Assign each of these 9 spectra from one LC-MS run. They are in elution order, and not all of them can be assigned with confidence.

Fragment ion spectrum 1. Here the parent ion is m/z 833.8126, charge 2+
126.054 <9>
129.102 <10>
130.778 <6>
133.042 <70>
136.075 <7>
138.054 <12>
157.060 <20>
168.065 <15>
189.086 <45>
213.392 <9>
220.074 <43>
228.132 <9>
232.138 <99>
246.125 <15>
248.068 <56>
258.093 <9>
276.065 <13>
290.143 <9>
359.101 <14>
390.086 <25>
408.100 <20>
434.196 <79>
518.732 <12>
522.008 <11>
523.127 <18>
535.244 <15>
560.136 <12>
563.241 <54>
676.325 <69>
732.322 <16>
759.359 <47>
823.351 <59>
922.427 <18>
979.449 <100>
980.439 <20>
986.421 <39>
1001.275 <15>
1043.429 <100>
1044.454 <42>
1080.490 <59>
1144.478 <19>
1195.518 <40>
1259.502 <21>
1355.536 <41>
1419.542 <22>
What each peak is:
- 232.138: y(2)
- 434.196: y(4)
- 563.241: y(5)
- 676.325: y(6)
- 823.351: y(7)
- 986.421: y(8)
- 1043.429: y(9)
- 1144.478: y(10)
- 1259.502: y(11)
- 1419.542: y(12)
- 248.068: b(2)
- 408.100: b(3)
- 523.127: b(4)
- 759.359: y(7)-CH4SO
- 922.427: y(8)-CH4SO
- 1080.490: y(10)-CH4SO
- 1195.518: y(11)-CH4SO
- 1355.536: y(12)-CH4SO
- 390.086: b(3)-H2O
- 133.042: a(1)
- 220.074: a(2)
- 276.065: int. C(cam)D
- 136.075: imm Y
ID: C(cam)SC(cam)DTGYM(ox)LESDGR [very strong, 99%]
Formula: C63H99N19O28S3; Calculated mass: 1665.6069 Da; Mass error: +2.2 ppm; Residues the ladder does not order: C1-S2, S11-D12, G13-R14

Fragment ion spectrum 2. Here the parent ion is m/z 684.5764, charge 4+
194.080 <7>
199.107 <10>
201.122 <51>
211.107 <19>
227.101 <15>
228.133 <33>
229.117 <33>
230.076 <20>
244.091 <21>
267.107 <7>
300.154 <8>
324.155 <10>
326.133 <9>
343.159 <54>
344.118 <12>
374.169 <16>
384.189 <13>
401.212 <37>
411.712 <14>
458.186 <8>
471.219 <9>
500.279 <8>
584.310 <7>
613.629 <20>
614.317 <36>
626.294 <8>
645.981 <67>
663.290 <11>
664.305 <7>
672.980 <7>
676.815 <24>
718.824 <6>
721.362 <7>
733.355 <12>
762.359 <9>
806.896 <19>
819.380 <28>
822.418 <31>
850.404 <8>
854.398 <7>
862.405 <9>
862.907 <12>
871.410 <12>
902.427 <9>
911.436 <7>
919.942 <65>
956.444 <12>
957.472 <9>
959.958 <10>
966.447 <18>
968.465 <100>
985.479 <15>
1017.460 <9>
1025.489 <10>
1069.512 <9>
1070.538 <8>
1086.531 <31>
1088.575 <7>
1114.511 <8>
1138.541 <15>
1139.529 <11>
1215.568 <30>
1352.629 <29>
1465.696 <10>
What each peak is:
- 401.212: y(3)
- 500.279: y(4)
- 614.317: y(5)
- 822.418: y(7)
- 411.712: y(7)++
- 985.479: y(8)
- 1086.531: y(9)
- 1215.568: y(10)
- 1352.629: y(11)
- 676.815: y(11)++
- 1465.696: y(12)
- 733.355: y(12)++
- 806.896: y(13)++
- 871.410: y(14)++
- 919.942: y(15)++
- 613.629: y(15)+++
- 968.465: y(16)++
- 645.981: y(16)+++
- 1025.489: y(17)++
- 228.133: b(2)
- 343.159: b(3)
- 384.189: y(3)-NH3
- 1069.512: y(9)-NH3
- 862.405: y(14)-H2O++
- 862.907: y(14)-NH3++
- 911.436: y(15)-NH3++
- 959.958: y(16)-NH3++
- 211.107: b(2)-NH3
- 326.133: b(3)-NH3
- 199.107: int. PE-CO
- 201.122: int. DI-CO
- 227.101: int. PE
- 229.117: int. DI
- 230.076: int. ND
- 244.091: int. QD
- 267.107: int. HE
- 324.155: int. PPE
- 344.118: int. NDN
- 374.169: int. PEF
- 458.186: int. DIND
- 471.219: int. QDIN
- 721.362: int. PPEFLH
ID: VQDINDNPPEFLHETYHANVPER at M+1 [moderate, 80%] or VQDIN(deam)DNPPEFLHETYHANVPER [very weak, 5%]
The 1 Da shift has two readings: isotope or deamidation.

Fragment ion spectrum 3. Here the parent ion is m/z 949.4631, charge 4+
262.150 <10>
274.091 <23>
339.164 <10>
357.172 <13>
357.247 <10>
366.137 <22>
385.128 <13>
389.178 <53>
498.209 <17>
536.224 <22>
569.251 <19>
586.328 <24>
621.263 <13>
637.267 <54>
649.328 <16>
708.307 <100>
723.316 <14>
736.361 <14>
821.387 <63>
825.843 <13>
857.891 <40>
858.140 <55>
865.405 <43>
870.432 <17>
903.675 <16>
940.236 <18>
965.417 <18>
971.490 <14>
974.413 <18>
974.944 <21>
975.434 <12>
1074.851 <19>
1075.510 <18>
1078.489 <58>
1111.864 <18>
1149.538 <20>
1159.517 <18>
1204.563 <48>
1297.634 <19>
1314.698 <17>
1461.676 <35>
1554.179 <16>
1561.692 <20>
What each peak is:
- 262.150: y(2)
- 536.224: y(4)
- 637.267: y(5)
- 708.307: y(6)
- 821.387: y(7)
- 1078.489: y(9)
- 1149.538: y(10)
- 1204.563: y(22)++
- 1297.634: y(24)++
- 865.405: y(24)+++
ID: LNVFAKPEATEVSPNKGTLSVMEDSAQEIATC(cam)NSR at M+1 [weak, 50%] or LN(deam)VFAKPEATEVSPNKGTLSVMEDSAQEIATC(cam)NSR [very weak, 35%]
The 1 Da shift has two readings: isotope or deamidation.

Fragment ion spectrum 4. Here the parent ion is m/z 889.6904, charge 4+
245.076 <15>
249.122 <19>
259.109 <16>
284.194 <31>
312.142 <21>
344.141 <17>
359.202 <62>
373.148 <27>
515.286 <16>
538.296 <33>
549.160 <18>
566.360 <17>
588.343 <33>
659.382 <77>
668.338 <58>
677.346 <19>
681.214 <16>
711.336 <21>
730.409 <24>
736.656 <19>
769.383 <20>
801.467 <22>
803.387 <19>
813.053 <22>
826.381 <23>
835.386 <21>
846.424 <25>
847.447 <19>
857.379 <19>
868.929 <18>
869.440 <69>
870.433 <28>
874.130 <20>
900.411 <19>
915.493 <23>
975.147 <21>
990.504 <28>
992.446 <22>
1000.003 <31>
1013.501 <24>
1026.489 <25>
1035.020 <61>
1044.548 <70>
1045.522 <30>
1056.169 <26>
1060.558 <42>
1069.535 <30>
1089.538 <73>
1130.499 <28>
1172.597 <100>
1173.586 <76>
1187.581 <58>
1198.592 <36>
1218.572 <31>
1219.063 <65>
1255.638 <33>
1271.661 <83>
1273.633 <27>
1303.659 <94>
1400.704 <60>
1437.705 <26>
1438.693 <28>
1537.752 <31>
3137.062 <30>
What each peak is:
- 588.343: y(6)
- 659.382: y(7)
- 730.409: y(8)
- 801.467: y(9)
- 915.493: y(10)
- 1044.548: y(11)
- 1172.597: y(12)
- 1271.661: y(13)
- 1400.704: y(14)
- 1537.752: y(15)
- 769.383: y(15)++
- 1035.020: y(20)++
- 990.504: y(19)-H2O++
- 1026.489: y(20)-NH3++
- 344.141: int. VED
ID: (carb)-ISVEDADEPPMFLAPSYIHEVQENAAAGTVVGR [strong, 90%]
Formula: C155H239N41O53S; Calculated mass: 3554.6988 Da; Mass error: +9.5 ppm; Residues the ladder does not order: I1-L13, A14-I18, G28-R33

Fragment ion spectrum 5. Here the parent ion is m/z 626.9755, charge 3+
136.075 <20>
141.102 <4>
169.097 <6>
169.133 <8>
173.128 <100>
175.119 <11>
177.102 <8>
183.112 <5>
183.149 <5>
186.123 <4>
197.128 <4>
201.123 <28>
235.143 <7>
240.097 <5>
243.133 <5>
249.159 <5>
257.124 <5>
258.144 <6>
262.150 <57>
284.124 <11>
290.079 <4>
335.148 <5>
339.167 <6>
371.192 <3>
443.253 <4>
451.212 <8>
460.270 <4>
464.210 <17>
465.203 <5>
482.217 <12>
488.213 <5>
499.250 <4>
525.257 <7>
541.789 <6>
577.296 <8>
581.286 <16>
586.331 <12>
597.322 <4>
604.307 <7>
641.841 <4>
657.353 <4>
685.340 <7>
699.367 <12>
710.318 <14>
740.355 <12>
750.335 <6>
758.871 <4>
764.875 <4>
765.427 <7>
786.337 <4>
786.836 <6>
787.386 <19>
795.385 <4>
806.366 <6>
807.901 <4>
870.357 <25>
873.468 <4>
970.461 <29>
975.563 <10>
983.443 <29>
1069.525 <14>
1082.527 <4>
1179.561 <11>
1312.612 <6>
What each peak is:
- 175.119: y(1)
- 335.148: y(2)
- 482.217: y(3)
- 581.286: y(4)
- 870.357: y(6)
- 983.443: y(7)
- 1179.561: y(9)
- 201.123: b(2)
- 443.253: b(4)
- 699.367: b(6)
- 464.210: y(3)-H2O
- 183.112: b(2)-H2O
- 173.128: a(2)
- 169.133: int. PV-CO
- 197.128: int. PV
- 243.133: int. IE
- 257.124: int. QQ
- 290.079: int. C(cam)E
- 371.192: int. IEQ
- 499.250: int. IEQQ
ID: TVIEQQPVLC(cam)EVFC(cam)R at M+1 [moderate, 65%] or TVIEQ(deam)QPVLC(cam)EVFC(cam)R [very weak, 15%] or TVIEQQ(deam)PVLC(cam)EVFC(cam)R [very weak, 10%]

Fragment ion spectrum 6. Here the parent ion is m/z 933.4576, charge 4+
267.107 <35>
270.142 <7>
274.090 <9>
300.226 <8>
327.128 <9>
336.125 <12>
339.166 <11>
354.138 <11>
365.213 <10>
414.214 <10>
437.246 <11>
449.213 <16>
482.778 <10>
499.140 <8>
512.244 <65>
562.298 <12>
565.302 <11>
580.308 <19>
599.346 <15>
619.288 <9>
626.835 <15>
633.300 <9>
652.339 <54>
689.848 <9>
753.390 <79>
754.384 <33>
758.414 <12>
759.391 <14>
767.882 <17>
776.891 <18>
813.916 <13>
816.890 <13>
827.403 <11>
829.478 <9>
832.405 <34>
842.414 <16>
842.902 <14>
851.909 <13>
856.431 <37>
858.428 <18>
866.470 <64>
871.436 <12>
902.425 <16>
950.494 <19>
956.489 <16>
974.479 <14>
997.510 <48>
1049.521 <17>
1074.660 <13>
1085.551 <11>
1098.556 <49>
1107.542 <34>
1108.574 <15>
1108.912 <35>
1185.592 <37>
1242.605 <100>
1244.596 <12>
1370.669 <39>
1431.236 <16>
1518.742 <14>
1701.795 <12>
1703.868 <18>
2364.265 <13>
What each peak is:
- 437.246: y(3)
- 565.302: y(4)
- 652.339: y(5)
- 753.390: y(6)
- 866.470: y(7)
- 997.510: y(8)
- 1098.556: y(9)
- 1185.592: y(10)
- 1242.605: y(11)
- 1370.669: y(12)
- 816.890: y(14)++
- 267.107: b(2)
- 354.138: b(3)
- 580.308: b(5)
- 626.835: b(11)++
- 1701.795: b(16)
- 956.489: b(18)++
- 1049.521: b(19)++
- 1244.596: b(22)++
- 336.125: b(3)-H2O
- 449.213: b(4)-H2O
- 562.298: b(5)-H2O
- 950.494: b(8)-H2O
- 689.848: b(13)-H2O++
- 776.891: b(15)-H2O++
- 842.414: b(16)-H2O++
- 842.902: b(16)-NH3++
- 512.244: int. PLWD
ID: EHSLIKPYQGVGSSSMPLWDFQGSTMLTSQYVR at M+1 [strong, 90%]
Formula: C166H253N43O51S2; Calculated mass: 3728.7967 Da; Residues the ladder does not order: E1-H2, K6-V11, G12-M16, P17-L18, D20-F21, Y31-R33

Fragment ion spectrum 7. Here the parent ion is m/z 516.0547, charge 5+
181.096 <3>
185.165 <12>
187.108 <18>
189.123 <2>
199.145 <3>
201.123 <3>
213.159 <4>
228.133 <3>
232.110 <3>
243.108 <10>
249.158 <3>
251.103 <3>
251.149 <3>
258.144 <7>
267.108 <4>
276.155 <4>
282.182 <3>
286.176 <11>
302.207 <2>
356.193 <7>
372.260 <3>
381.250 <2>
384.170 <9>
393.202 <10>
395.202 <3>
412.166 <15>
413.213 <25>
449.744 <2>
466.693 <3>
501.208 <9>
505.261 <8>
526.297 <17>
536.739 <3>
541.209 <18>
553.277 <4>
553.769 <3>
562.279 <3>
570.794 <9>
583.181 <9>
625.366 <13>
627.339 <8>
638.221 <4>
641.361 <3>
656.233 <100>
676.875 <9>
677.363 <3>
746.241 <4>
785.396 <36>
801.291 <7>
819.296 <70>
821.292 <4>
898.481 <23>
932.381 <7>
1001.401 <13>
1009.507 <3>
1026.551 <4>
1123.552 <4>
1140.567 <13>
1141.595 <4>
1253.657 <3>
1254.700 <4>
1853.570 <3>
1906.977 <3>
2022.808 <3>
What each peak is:
- 276.155: y(2)
- 413.213: y(3)
- 526.297: y(4)
- 625.366: y(5)
- 785.396: y(6)
- 393.202: y(6)++
- 898.481: y(7)
- 449.744: y(7)++
- 570.794: y(9)++
- 1253.657: y(10)
- 627.339: y(10)++
- 676.875: y(11)++
- 258.144: y(2)-H2O
- 395.202: y(3)-H2O
- 1009.507: y(8)-NH3
- 505.261: y(8)-NH3++
- 1123.552: y(9)-NH3
- 562.279: y(9)-NH3++
- 286.176: int. SVV
- 356.193: int. LNQ
ID: (ac)-M(ox)PC(cam)AEDYLSVVLNQLC(cam)VLHEK [strong, 90%]
Formula: C111H178N28O36S3; Calculated mass: 2575.2121 Da; Mass error: +9.7 ppm; Residues the ladder does not order: M1-V10, N13-Q14, E20-K21

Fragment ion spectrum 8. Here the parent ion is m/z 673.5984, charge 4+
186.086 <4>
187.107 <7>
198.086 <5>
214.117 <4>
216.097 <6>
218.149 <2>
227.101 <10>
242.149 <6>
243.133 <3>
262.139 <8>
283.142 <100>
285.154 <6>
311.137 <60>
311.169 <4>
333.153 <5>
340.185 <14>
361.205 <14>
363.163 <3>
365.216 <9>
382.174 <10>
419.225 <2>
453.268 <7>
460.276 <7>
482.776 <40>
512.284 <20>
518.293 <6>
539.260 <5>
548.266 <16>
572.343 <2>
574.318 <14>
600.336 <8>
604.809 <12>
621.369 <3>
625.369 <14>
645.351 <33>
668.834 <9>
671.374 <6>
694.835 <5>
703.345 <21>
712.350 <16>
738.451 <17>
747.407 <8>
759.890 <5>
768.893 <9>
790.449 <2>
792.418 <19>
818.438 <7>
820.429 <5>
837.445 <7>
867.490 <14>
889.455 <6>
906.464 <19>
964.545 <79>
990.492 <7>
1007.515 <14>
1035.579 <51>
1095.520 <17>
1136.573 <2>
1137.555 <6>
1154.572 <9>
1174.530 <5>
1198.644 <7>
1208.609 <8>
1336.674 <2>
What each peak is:
- 262.139: y(2)
- 361.205: y(3)
- 460.276: y(4)
- 574.318: y(5)
- 645.351: y(6)
- 792.418: y(7)
- 906.464: y(8)
- 1007.515: y(9)
- 1154.572: y(10)
- 621.369: b(5)
- 837.445: b(7)
- 419.225: b(7)++
- 1095.520: b(9)
- 548.266: b(9)++
- 1208.609: b(10)
- 604.809: b(10)++
- 1336.674: b(11)
- 668.834: b(11)++
- 712.350: b(12)++
- 768.893: b(13)++
- 990.492: y(9)-NH3
- 1136.573: y(10)-H2O
- 1137.555: y(10)-NH3
- 820.429: b(7)-NH3
- 539.260: b(9)-H2O++
- 703.345: b(12)-H2O++
- 759.890: b(13)-H2O++
- 285.154: int. ANV
- 333.153: int. NFA
- 363.163: int. FTN
ID: LKHELTDEELQSLFTNFANVVDK at M+1 [strong, 90%]
Formula: C120H188N30O40; Calculated mass: 2689.3599 Da; Residues the ladder does not order: L1-L5, T6-D7, D22-K23

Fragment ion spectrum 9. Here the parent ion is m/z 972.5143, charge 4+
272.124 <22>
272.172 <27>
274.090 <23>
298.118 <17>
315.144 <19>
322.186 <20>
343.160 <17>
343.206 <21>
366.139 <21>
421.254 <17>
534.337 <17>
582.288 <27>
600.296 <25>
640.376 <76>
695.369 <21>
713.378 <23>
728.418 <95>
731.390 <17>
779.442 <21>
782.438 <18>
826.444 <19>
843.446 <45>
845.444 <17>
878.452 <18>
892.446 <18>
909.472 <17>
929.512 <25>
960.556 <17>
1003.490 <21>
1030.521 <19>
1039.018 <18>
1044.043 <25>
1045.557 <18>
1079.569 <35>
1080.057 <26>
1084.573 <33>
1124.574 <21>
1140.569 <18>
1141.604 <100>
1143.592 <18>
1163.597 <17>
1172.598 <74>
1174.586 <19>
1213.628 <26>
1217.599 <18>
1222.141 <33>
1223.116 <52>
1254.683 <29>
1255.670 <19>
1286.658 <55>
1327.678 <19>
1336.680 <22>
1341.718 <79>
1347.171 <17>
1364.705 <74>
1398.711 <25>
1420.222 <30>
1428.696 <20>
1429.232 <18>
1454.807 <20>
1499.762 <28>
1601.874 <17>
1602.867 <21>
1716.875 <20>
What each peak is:
- 322.186: y(2)
- 421.254: y(3)
- 534.337: y(4)
- 728.418: y(6)
- 843.446: y(7)
- 1084.573: y(9)
- 1141.604: y(10)
- 1254.683: y(11)
- 1341.718: y(12)
- 1454.807: y(13)
- 1601.874: y(14)
- 1044.043: y(19)++
- 1079.569: y(20)++
- 1172.598: y(22)++
- 1222.141: y(23)++
- 1286.658: y(24)++
- 1364.705: y(26)++
- 731.390: b(8)
- 1124.574: y(10)-NH3
- 1163.597: y(22)-H2O++
- 1213.628: y(23)-NH3++
- 1327.678: y(25)-NH3++
- 1420.222: y(27)-NH3++
- 272.124: b(3)-H2O
- 343.160: b(4)-H2O
- 600.296: b(7)-H2O
- 713.378: b(8)-H2O
- 315.144: int. WQ
- 1602.867: y(14) iso1
ID: TSTASGLLLWQGVEVGEAGQGKDFISLGLQDGHLVFR at M+1 [strong, 90%]
Formula: C174H273N47O54; Calculated mass: 3885.0061 Da; Residues the ladder does not order: T1-L8, L9-Q11, G12-V13, G16-E17, G19-D23, L29-Q30, G32-H33, F36-R37

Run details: Organism of origin: Homo sapiens. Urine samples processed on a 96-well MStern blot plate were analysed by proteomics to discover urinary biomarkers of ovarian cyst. Conditions of this sample: material: urine; method: MStern blot, Q Exactive, 75 min gradient, DDA. The digesting enzyme was trypsin. Peptide fragmentation: HCD.